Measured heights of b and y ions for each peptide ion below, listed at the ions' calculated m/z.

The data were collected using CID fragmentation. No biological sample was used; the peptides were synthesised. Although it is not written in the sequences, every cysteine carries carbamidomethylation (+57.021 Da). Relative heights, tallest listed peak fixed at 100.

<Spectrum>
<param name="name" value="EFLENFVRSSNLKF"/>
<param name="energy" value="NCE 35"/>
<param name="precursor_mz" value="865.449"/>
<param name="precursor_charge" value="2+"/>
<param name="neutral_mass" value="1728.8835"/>
<productMz>277.118 294.181 390.202 407.265 426.240 475.775 518.267 519.245 521.308 549.309 605.299 608.340 633.288 662.320 670.852 695.372 718.862 727.394 780.356 782.910 800.928 851.473 879.425 950.542 1035.526 1097.610 1122.558 1209.590 1211.653 1323.633 1340.696 1436.717 1453.780</productMz>
<intensity>8 12 4 8 4 2 6 4 8 4 17 69 12 17 23 19 58 27 19 77 31 27 2 21 23 8 8 19 23 33 12 100 4</intensity>
<assignment>"b2" "y2" "b3" "y3" "y7(2+)" "y8(2+)" "b8(2+)" "b4" "y4" "y9(2+)" "b10(2+)" "y5" "b5" "b11(2+)" "y11(2+)" "y6" "b12(2+)" "y12(2+)" "b6" "b13(2+)" "y13(2+)" "y7" "b7" "y8" "b8" "y9" "b9" "b10" "y10" "b11" "y11" "b12" "y12"</assignment>
</Spectrum>

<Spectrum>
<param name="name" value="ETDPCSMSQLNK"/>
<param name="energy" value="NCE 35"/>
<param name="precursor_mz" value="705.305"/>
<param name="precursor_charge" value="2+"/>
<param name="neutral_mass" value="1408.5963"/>
<productMz>261.156 346.124 374.240 443.177 484.220 502.298 532.747 589.330 590.260 603.208 640.784 690.240 720.371 807.403 821.280 908.312 967.434 1036.371 1064.486 1149.455 1179.513 1263.498</productMz>
<intensity>9 3 10 1 2 8 100 46 35 2 1 2 16 24 10 3 5 3 32 6 8 4</intensity>
<assignment>"y2" "b3" "y3" "b4" "y8(2+)" "y4" "y9(2+)" "y5" "y10(2+)" "b5" "y11(2+)" "b6" "y6" "y7" "b7" "b8" "y8" "b9" "y9" "b10" "y10" "b11"</assignment>
</Spectrum>

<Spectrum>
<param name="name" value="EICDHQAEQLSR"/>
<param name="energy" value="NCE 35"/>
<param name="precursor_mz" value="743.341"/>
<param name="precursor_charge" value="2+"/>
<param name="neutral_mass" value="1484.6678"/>
<productMz>262.151 375.235 484.749 503.294 622.278 632.336 655.250 678.820 703.373 783.309 831.432 854.346 968.491 983.389 1083.518 1243.548</productMz>
<intensity>14 14 43 36 100 36 21 36 86 21 64 14 43 21 29 14</intensity>
<assignment>"y2" "y3" "y8(2+)" "y4" "y10(2+)" "y5" "b5" "y11(2+)" "y6" "b6" "y7" "b7" "y8" "b8" "y9" "y10"</assignment>
</Spectrum>